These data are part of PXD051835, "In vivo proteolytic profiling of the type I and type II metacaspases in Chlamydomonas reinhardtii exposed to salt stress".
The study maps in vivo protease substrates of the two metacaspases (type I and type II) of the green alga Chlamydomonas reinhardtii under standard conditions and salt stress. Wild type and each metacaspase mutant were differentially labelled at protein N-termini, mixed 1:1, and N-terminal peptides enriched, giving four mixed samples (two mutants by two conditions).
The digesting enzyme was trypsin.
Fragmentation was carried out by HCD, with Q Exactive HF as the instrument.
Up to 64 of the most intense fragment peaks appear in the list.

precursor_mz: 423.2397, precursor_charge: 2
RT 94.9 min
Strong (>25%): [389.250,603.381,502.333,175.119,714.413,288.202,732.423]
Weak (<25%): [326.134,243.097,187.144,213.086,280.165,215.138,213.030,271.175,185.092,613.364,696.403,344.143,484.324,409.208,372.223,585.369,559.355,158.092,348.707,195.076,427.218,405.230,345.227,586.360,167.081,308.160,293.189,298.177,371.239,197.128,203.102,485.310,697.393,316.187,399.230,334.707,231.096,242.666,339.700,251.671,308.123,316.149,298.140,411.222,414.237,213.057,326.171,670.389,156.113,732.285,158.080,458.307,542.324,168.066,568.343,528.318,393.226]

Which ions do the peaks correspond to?
175.119	y1 +R
288.202	y2 +L
389.250	y3 +T
502.333	y4 +L
251.671	y4(2+)
603.381	y5 +T
732.423	y6 +E
243.097	b2 +[+42.0106]-AE
344.143	b3 +T
158.092	y1-NH3
271.175	y2-NH3
371.239	y3-H2O
372.223	y3-NH3
484.324	y4-H2O
485.310	y4-NH3
242.666	y4-H2O(2+)
585.369	y5-H2O
586.360	y5-NH3
293.189	y5-H2O(2+)
714.413	y6-H2O
326.134	b3-H2O
316.149	a3
414.237	p-H2O(2+)
187.144	internal-TL-CO
197.128	internal-TL-H2O
203.102	internal-ET-CO
213.086	internal-ET-H2O
215.138	internal-TL
231.096	internal-ET
298.177	internal-TLT-H2O
316.187	internal-TLT

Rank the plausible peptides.
[+42.0106]-AETLTLR
Estimated confidence: almost certain
Alternative assignments: none

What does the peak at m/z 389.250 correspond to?
The peak at m/z 389.250 is y3: the last 3 residues (TLR), charge 1+.

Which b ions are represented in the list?
b2 and b3.

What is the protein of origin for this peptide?
Small ribosomal subunit protein RACK1 (GBLP, P25387), residues 2 to 8; it is shared, with other genes numbering 1.